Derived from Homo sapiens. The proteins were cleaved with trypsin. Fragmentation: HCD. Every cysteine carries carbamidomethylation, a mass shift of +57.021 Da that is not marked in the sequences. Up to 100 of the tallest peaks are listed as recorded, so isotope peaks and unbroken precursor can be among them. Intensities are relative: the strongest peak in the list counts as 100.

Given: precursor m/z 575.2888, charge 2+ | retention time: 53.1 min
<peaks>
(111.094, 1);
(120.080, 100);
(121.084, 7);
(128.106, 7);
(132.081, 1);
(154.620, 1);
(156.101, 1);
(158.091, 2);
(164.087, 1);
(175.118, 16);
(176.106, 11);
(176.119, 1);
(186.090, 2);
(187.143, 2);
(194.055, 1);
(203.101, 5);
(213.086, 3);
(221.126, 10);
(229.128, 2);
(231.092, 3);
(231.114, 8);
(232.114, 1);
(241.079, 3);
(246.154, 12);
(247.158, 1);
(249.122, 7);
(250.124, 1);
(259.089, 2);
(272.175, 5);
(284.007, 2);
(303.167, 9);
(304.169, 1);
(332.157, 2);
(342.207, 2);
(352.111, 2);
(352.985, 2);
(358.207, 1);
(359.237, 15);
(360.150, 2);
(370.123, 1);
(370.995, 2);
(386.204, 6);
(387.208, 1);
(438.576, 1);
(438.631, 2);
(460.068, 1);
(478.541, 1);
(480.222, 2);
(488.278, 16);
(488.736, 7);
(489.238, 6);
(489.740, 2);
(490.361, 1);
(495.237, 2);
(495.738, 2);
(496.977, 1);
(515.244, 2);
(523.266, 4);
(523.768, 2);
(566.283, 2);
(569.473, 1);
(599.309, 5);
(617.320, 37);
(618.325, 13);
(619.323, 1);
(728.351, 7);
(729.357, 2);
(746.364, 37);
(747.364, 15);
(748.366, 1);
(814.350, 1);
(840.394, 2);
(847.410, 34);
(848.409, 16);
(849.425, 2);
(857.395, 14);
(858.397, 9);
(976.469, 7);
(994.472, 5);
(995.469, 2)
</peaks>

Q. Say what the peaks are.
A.
175.12: y1 +R
246.15: y2 +A
359.24: y3 +L
488.28: y4 +E
617.32: y5 +E
746.36: y6 +E
847.41: y7 +T
994.47: y8 +F
156.10: b1 +[+42.0106]-L
303.17: b2 +F
158.09: y1-NH3
229.13: y2-NH3
342.21: y3-NH3
599.31: y5-H2O
728.35: y6-H2O
976.47: y8-H2O
488.74: y8-H2O++
386.20: b3-H2O
515.24: b4-H2O
128.11: a1
566.28: prec-H2O++
221.13: internal FT-CO
241.08: internal EE-H2O
249.12: internal FT
259.09: internal EE
120.08: imm F
121.08: imm F isotope
176.12: y1 isotope
247.16: y2 isotope
250.12: internal FT isotope
304.17: b2 isotope
387.21: b3-H2O isotope
489.24: y8-H2O++ isotope
489.74: y8-H2O++ 2nd isotope
618.33: y5 isotope
619.32: y5 2nd isotope
729.36: y6-H2O isotope
747.36: y6 isotope
748.37: y6 2nd isotope
848.41: y7 isotope
995.47: y8 isotope

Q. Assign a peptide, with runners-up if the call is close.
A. [+42.0106]-LFTEEELAR
Match confidence: 99%
Alternatives: none close

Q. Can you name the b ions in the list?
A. b1 and b2.

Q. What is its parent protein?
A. Neudesin (NENF, Q9UMX5), residues 46 to 54.

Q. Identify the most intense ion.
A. m/z 120.080 = imm F; the immonium ion of phenylalanine.